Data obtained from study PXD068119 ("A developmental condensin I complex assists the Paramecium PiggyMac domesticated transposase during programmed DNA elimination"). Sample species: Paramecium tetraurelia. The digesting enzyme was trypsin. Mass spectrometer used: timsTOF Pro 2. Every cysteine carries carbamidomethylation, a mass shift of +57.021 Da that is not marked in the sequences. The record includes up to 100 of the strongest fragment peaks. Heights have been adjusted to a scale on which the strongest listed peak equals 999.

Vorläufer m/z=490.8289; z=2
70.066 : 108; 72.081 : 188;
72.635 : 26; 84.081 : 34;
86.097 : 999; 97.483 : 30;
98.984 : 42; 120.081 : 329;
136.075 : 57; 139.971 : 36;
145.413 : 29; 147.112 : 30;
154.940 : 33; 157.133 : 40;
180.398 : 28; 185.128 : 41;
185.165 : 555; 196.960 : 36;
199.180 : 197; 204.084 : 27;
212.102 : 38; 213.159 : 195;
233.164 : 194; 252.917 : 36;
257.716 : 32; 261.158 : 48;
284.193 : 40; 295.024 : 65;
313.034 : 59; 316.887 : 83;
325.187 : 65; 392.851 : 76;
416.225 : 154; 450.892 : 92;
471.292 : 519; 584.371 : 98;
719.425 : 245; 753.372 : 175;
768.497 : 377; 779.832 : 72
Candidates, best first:
- VIAILPNLK: 95%
Modified residues: none
Formula: C47H85N11O11
Calculated monoisotopic mass: 979.6430 Da
Matched intensity: 60%
Bond coverage: 5 of 8
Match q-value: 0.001
Neutral mass: 979.643 Da
Order not fixed by the main ion series: V1-I2, P6-L8
Interpreted peaks:
- 147.112: y1
- 471.292: y4
- 584.371: y5
- 768.497: y7
- 213.159: b2
- 284.193: b3
- 185.165: a2
- 157.133: internal IA-28
- 185.128: internal IA
- 212.102: internal PN
- 325.187: internal LPN
- 70.066: imm. P
- 72.081: imm. V
- 84.081: imm. K-17
- 86.097: imm. L/I